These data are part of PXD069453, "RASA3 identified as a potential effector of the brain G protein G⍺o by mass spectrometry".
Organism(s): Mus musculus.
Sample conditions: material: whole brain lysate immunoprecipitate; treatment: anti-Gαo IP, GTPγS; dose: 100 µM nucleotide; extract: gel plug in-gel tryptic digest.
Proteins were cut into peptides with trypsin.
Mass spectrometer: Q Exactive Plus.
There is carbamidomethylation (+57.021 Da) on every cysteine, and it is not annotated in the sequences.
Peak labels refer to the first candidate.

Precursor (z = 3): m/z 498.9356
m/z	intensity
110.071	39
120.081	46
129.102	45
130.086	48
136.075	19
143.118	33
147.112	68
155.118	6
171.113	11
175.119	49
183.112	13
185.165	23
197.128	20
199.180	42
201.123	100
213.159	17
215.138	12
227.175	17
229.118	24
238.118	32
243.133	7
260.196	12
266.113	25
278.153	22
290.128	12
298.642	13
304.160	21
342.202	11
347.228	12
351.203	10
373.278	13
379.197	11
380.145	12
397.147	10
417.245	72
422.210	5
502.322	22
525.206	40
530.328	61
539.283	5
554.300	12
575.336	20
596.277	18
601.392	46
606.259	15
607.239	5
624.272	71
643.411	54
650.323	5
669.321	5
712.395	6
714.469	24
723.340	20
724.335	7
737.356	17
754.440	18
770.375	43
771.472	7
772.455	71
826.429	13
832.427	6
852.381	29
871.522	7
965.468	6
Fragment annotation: Imm-H (110.07); y1 (175.12); y2 (304.16); internal-VEL (342.20); b4 (397.15); y3 (417.25); b5 (525.21); y4 (530.33); a6 (596.28); b6-H2O (606.26); b6 (624.27); y5 (643.41); b7 (723.34); y6-H2O (754.44); y6 (772.46); b8 (852.38); y7 (871.52); b9 (965.47)
Best hit: SGHDQVVELLLER, 99%
PTMs: none
Formula: C64H107N19O22
Calculated monoisotopic mass: 1493.7838 Da
Mass error: +0.8 ppm
Explained intensity: 39%
Bonds covered: 9 of 12
Protein match: Ankyrin-2 (Ank2, Q8C8R3)
Residues: 309-321
Protein's organism: Mus musculus
Precursor neutral mass: 1493.785 Da
Stretches of unproven order: S1-D4